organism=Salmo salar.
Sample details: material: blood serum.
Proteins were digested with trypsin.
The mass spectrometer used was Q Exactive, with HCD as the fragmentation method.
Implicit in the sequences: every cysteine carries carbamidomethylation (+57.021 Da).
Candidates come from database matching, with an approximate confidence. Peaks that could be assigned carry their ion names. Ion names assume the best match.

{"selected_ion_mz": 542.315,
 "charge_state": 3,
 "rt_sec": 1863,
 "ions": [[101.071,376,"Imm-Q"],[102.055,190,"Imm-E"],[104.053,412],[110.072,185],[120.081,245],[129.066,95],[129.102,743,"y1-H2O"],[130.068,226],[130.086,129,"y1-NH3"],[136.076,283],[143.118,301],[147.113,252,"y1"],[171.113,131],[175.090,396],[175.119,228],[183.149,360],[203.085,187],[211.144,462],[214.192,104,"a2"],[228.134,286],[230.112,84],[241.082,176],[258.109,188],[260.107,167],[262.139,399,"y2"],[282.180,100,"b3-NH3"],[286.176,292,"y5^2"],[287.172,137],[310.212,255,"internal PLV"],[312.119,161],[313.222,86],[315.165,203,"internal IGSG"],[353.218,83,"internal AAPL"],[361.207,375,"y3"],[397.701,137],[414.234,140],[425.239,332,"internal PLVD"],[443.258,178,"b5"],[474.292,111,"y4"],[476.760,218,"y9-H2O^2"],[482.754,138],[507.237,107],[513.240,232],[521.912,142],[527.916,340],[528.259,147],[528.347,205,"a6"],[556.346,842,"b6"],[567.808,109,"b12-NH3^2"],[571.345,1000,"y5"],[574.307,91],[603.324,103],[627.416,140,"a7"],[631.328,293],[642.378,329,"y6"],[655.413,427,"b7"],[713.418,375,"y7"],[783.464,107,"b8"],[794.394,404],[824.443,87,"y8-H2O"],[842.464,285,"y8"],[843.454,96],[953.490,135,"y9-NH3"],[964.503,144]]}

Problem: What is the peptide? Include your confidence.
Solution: KIGSGLVQEAAPLVDK (prob. 99%)